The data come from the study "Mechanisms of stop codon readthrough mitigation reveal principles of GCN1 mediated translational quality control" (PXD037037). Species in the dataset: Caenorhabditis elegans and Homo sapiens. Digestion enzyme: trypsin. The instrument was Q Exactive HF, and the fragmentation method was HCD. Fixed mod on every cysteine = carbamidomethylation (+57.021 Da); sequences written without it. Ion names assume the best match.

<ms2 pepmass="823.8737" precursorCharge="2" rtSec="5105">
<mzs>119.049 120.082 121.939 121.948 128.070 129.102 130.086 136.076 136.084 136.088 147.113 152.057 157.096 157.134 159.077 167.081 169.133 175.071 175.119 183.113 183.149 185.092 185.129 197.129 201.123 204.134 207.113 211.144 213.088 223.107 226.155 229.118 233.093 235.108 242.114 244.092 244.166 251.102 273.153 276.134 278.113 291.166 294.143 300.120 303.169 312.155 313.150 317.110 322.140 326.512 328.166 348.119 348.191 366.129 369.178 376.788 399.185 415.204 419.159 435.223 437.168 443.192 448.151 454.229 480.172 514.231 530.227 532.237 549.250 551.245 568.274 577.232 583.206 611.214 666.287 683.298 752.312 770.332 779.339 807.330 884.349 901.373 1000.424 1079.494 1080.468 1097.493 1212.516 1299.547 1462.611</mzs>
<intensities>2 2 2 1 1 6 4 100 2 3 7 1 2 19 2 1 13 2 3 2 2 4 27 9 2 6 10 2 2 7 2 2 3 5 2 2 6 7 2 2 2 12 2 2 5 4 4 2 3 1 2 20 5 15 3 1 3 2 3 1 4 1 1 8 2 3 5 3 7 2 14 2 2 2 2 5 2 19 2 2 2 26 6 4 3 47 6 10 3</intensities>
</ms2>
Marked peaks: 129.102 (y(1)-H2O), 130.086 (y(1)-NH3), 136.076 (imm Y), 147.113 (y(1)), 157.134 (a(2)), 169.133 (PV-CO internal), 185.092 (DP-CO internal), 185.129 (b(2)), 197.129 (PV internal), 204.134 (y(2)), 207.113 (AY-CO internal), 213.088 (DP internal), 223.107 (YS-CO internal), 233.093 (YS-H2O internal), 235.108 (AY internal), 251.102 (YS internal), 273.153 (y(3)-H2O), 278.113 (NY internal), 291.166 (y(3)), 300.120 (SDP internal), 312.155 (DPV internal), 317.110 (SDN internal), 322.140 (AYS internal), 328.166 (PVM internal), 348.119 (YSD-H2O internal), 348.191 (b(3)), 366.129 (YSD internal), 399.185 (SDPV internal), 435.223 (b(4)), 437.168 (AYSD internal), 448.151 (MSDN internal), 454.229 (y(4)), 480.172 (SDNY internal), 530.227 (PVMSD internal), 532.237 (b(5)-H2O), 549.250 (y(10) 2+), 551.245 (y(5)-NH3), 568.274 (y(5)), 683.298 (y(6)), 770.332 (y(7)), 884.349 (y(8)-NH3), 901.373 (y(8)), 1080.468 (y(10)-NH3), 1097.493 (y(10)), 1212.516 (y(11)), 1299.547 (y(12)), 1462.611 (y(13))
Match: LAYSDPVMSDNYSGK
Chance of being right: 99%
Modifications: none; Calculated monoisotopic mass: 1645.7294 Da; Precursor mass error: +2.1 ppm; Matched intensity: 83%; Cleavages seen: 12 of 14; Order not fixed by the main ion series: L1-A2, P6-V7